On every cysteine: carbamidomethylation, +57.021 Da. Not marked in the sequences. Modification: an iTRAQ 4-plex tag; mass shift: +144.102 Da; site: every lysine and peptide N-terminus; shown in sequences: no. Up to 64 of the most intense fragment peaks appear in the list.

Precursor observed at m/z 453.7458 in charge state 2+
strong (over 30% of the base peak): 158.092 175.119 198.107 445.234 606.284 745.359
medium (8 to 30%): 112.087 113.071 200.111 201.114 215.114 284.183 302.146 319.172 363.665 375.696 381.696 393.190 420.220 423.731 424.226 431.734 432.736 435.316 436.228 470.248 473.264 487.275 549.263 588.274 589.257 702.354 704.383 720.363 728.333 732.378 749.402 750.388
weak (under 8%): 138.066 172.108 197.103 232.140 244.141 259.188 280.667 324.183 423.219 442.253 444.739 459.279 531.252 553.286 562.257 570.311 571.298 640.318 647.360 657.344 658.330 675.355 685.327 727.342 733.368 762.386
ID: RGETSGR, secure, 99%
Molecular formula: C32[13C]3H63N14[15N]O13
Calculated monoisotopic mass: 905.4801 Da
Matched intensity: 52%
Cleavages seen: 6 of 6
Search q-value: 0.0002
Protein's organism: Mus musculus
Peaks accounted for: immonium R-NH3 at 112.087, y1-NH3+ at 158.092, y1+ at 175.119, y2-NH3+ at 215.114, y2+ at 232.140, y3-NH3+ at 302.146, y3+ at 319.172, y4+ at 420.220, prec-H2O++ at 444.739, prec-NH3++ at 445.234, a3+ at 459.279, b3-NH3+ at 470.248, b3+ at 487.275, y5-H2O+ at 531.252, y5+ at 549.263, b4-H2O+ at 570.311, b4-NH3+ at 571.298, y6-H2O+ at 588.274, y6-NH3+ at 589.257, y6+ at 606.284, a5+ at 647.360, b5-H2O+ at 657.344, b5-NH3+ at 658.330, b5+ at 675.355, a6+ at 704.383, b6+ at 732.378

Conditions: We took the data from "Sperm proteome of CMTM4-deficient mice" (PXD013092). organism=Mus musculus. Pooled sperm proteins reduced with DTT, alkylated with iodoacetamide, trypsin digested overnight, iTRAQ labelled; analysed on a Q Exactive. Conditions of this sample: material: sperm; itraq mix: Cmtm4 knockout and wild type. Digestion protease: trypsin. For these measurements the instrument was Q Exactive.